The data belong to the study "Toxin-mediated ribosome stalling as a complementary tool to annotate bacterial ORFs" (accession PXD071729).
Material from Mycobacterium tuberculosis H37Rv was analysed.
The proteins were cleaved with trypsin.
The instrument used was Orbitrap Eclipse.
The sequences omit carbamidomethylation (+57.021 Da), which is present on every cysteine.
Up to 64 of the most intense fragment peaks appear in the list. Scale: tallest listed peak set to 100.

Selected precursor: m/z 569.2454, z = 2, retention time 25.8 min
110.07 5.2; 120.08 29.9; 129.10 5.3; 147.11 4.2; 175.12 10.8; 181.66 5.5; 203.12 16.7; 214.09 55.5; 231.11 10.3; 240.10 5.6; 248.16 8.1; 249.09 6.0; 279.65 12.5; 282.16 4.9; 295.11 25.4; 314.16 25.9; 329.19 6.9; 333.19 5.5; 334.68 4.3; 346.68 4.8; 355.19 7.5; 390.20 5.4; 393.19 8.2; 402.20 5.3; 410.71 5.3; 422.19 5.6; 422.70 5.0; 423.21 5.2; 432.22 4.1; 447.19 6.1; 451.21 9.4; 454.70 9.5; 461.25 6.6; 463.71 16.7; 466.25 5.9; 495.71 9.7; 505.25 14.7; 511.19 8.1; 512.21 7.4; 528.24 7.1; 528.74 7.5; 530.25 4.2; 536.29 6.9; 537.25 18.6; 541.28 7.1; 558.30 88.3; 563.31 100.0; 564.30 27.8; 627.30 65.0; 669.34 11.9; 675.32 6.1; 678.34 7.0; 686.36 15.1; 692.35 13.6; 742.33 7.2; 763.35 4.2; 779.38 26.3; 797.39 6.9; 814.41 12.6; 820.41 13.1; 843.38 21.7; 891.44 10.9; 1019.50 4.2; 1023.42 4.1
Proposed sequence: FM(ox)TDPHAM(ox)R (confidence 0.99)
Elemental formula: C47H72N14O15S2; Precursor mass error: +1.7 ppm; Bonds covered: 7 of 8; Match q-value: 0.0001; Observed mass: 1136.476 Da; Residues the ladder does not order: A7-M8
Labelled peaks: y1 at 175.12, y3 at 393.19, y4 at 530.25, y5 at 627.30, y5++ at 314.16, y6 at 742.33, y7 at 843.38, y7++ at 422.19, y8++ at 495.71, b2 at 295.11, b4 at 511.19, y3-CH4SO at 329.19, y4-CH4SO at 466.25, y5-CH4SO at 563.31, y5-CH4SO++ at 282.16, y7-CH4SO at 779.38, y8-CH4SO++ at 463.71, b2-CH4SO at 231.11, b4-CH4SO at 447.19, precursor-CH4SO++ at 537.25, immonium H at 110.07, immonium F at 120.08
Probable co-eluting peptide: ANQHLQQAQQPQTGR (3+), giving y3 at 333.19, y4 at 461.25, y5 at 558.30, y6 at 686.36, b6 at 692.35, y7 at 814.41, b7 at 820.41, b8 at 891.44, b9 at 1019.50